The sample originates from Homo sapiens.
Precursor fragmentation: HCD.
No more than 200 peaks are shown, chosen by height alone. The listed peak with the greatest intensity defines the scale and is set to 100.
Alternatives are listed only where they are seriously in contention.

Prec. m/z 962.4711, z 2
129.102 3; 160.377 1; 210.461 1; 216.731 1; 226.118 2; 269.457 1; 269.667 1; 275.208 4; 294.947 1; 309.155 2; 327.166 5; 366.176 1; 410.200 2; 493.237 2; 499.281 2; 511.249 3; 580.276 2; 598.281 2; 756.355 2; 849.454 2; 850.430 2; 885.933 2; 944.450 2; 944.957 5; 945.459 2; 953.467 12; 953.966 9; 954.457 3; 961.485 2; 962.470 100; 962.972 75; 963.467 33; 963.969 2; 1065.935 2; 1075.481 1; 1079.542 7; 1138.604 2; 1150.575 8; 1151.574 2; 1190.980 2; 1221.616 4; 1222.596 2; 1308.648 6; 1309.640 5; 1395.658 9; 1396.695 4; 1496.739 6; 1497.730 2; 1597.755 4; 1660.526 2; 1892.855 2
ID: PGATTTSSAATETMENVKK
Probability: 0.99
Elemental formula: C78H134N22O32S | Explained intensity: 86% | Bond coverage: 10 of 18 | Protein: Transcription initiation factor TFIID subunit 4 (TAF4, O00268) | Position in protein: 577-595 | Species: Homo sapiens | Order taken from the database: P1-A3, T11-E12, T13-V17
What each peak is: 129.102 y1-H2O | 226.118 b3 | 275.208 y2 | 309.155 b4-H2O | 327.166 b4 | 410.200 b5-H2O | 511.249 b6-H2O | 598.281 b7-H2O | 756.355 b9-H2O | 849.454 y7 | 953.467 p-H2O^2 | 953.966 p-H2O^2 iso1 | 962.470 p^2 | 962.972 p^2 iso1 | 963.467 p^2 iso2 | 963.969 p^2 iso3 | 1075.481 b12 | 1079.542 y9 | 1150.575 y10 | 1151.574 y10 iso1 | 1221.616 y11 | 1308.648 y12 | 1395.658 y13 | 1496.739 y14 | 1497.730 y14 iso1 | 1597.755 y15